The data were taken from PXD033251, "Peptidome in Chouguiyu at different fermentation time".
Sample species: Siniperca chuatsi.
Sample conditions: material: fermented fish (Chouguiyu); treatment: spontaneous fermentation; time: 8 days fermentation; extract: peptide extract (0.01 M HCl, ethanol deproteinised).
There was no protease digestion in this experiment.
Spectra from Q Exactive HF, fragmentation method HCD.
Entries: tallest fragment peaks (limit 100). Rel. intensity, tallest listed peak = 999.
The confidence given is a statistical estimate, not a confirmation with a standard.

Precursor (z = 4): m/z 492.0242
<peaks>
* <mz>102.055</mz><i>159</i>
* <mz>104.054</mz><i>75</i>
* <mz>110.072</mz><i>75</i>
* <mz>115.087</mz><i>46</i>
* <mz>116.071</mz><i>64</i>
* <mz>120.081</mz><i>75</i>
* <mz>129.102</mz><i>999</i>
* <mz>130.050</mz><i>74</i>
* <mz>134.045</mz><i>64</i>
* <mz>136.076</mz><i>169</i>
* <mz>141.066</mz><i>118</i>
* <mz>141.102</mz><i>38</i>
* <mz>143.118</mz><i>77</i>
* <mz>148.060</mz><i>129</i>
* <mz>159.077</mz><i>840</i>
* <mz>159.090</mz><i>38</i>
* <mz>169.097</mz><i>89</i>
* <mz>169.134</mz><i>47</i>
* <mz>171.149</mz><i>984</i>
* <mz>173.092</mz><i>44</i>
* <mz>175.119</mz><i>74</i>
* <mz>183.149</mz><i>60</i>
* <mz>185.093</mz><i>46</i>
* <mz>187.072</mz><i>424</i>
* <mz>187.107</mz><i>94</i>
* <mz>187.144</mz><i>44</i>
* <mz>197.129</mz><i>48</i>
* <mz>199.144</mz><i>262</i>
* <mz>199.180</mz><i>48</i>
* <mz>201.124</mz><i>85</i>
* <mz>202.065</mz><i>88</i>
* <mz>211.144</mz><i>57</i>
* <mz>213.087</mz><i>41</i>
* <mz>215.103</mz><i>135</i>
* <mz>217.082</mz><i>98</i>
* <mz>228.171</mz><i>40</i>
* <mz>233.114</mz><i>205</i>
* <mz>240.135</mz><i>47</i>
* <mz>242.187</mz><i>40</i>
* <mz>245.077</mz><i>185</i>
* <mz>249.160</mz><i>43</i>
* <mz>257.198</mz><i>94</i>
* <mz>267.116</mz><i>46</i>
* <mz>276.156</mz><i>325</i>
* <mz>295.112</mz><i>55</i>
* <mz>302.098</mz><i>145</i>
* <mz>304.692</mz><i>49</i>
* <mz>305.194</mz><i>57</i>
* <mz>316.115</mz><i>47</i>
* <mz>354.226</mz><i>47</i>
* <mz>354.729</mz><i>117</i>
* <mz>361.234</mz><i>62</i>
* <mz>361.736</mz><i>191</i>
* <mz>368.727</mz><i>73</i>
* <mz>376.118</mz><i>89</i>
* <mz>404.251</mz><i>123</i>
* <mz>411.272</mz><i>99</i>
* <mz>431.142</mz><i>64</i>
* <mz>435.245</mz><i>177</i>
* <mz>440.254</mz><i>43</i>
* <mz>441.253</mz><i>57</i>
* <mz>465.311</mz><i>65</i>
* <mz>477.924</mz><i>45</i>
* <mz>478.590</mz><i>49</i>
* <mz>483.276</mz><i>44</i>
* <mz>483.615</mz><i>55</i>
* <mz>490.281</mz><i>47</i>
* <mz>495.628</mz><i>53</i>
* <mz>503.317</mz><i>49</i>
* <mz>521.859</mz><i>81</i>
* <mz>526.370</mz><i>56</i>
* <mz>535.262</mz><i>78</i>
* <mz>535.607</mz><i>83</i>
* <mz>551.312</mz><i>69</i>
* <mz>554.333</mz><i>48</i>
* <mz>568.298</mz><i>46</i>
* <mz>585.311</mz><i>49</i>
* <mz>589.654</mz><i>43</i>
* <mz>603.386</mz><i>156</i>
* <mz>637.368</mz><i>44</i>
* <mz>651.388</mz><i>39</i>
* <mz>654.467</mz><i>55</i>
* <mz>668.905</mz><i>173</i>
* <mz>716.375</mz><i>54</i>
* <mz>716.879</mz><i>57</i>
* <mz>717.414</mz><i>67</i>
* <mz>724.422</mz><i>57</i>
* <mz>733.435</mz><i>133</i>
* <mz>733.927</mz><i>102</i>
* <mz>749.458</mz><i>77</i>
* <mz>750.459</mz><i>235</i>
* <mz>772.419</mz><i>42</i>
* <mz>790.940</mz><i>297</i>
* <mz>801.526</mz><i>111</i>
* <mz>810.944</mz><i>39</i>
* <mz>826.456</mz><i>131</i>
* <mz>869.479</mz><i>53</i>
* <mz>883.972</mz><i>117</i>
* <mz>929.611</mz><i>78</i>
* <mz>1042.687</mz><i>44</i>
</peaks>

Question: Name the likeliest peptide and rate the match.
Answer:
* VVDADEMYLKGKLVKKE - 99%

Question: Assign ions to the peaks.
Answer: 148.060 y1 | 276.156 y2 | 404.251 y3 | 503.317 y4 | 801.526 y7 | 929.611 y8 | 465.311 y8++ | 1042.687 y9 | 521.859 y9++ | 603.386 y10++ | 668.905 y11++ | 733.435 y12++ | 790.940 y13++ | 826.456 y14++ | 551.312 y14+++ | 883.972 y15++ | 589.654 y15+++ | 199.144 b2 | 130.050 y1-H2O | 724.422 y12-H2O++ | 772.419 b14-H2O++ | 171.149 a2 | 302.098 internal DAD | 316.115 internal ADE | 376.118 internal DEM | 431.142 internal DADE | 102.055 imm(E) | 104.054 imm(M) | 136.076 imm(Y)